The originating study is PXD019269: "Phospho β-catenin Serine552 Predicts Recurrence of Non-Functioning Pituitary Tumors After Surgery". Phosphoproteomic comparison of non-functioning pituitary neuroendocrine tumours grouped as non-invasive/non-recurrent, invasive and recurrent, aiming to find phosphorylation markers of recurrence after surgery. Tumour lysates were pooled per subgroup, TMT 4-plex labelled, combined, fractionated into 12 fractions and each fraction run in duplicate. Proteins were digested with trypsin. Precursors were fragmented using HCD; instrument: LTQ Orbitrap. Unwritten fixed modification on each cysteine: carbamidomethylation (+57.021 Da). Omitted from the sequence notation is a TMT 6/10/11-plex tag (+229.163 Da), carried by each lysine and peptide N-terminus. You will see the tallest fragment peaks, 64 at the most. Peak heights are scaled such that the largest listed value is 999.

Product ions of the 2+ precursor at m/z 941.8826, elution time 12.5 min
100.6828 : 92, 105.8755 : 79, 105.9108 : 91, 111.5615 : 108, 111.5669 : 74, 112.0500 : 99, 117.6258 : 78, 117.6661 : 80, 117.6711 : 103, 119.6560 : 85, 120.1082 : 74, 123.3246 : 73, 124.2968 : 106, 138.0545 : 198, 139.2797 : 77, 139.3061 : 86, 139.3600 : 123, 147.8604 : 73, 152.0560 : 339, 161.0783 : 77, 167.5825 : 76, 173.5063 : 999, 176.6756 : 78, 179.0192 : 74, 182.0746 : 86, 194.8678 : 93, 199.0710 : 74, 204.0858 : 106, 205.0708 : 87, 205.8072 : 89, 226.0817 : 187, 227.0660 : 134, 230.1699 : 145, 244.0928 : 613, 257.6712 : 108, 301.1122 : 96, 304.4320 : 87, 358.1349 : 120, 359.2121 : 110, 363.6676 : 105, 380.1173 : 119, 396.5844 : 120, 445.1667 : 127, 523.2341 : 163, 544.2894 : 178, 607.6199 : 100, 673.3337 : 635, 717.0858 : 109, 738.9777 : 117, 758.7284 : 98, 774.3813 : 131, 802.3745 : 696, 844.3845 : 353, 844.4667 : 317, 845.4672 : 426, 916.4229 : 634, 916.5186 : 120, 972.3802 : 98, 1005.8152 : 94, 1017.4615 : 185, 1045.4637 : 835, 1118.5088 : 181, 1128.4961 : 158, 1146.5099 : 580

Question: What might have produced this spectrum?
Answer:
  EGQEENETCSGGNEN: 99%

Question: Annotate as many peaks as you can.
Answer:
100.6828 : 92 [unknown], 105.8755 : 79 [unknown], 105.9108 : 91 [unknown], 111.5615 : 108 [unknown], 111.5669 : 74 [unknown], 112.0500 : 99 [unknown], 117.6258 : 78 [unknown], 117.6661 : 80 [unknown], 117.6711 : 103 [unknown], 119.6560 : 85 [unknown], 120.1082 : 74 [unknown], 123.3246 : 73 [unknown], 124.2968 : 106 [unknown], 138.0545 : 198 [unknown], 139.2797 : 77 [unknown], 139.3061 : 86 [unknown], 139.3600 : 123 [unknown], 147.8604 : 73 [unknown], 152.0560 : 339 [unknown], 161.0783 : 77 [unknown], 167.5825 : 76 [unknown], 173.5063 : 999 [unknown], 176.6756 : 78 [unknown], 179.0192 : 74 [unknown], 182.0746 : 86 [unknown], 194.8678 : 93 [unknown], 199.0710 : 74 [unknown], 204.0858 : 106 [unknown], 205.0708 : 87 [unknown], 205.8072 : 89 [unknown], 226.0817 : 187 [unknown], 227.0660 : 134 [unknown], 230.1699 : 145 [intact tag], 244.0928 : 613 [y2-18], 257.6712 : 108 [unknown], 301.1122 : 96 [GNE internal], 304.4320 : 87 [unknown], 358.1349 : 120 [y3-18], 359.2121 : 110 [b1], 363.6676 : 105 [unknown], 380.1173 : 119 [unknown], 396.5844 : 120 [unknown], 445.1667 : 127 [unknown], 523.2341 : 163 [unknown], 544.2894 : 178 [b3], 607.6199 : 100 [unknown], 673.3337 : 635 [b4], 717.0858 : 109 [unknown], 738.9777 : 117 [unknown], 758.7284 : 98 [unknown], 774.3813 : 131 [a5], 802.3745 : 696 [b5], 844.3845 : 353 [unknown], 844.4667 : 317 [unknown], 845.4672 : 426 [unknown], 916.4229 : 634 [b6], 916.5186 : 120 [unknown], 972.3802 : 98 [unknown], 1005.8152 : 94 [unknown], 1017.4615 : 185 [a7], 1045.4637 : 835 [b7], 1118.5088 : 181 [a8], 1128.4961 : 158 [b8-18], 1146.5099 : 580 [b8]

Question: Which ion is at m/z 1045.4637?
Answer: Assignment for m/z 1045.4637: b7, i.e. the first 7 residues (EGQEENE), charge 1+.

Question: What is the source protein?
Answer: Elongation factor-like GTPase 1 (EFL1, Q7Z2Z2), residues 913 to 927.

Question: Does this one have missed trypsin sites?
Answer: Count: 0.

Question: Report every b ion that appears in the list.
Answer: b1, b3, b4, b5, b6, b7 and b8.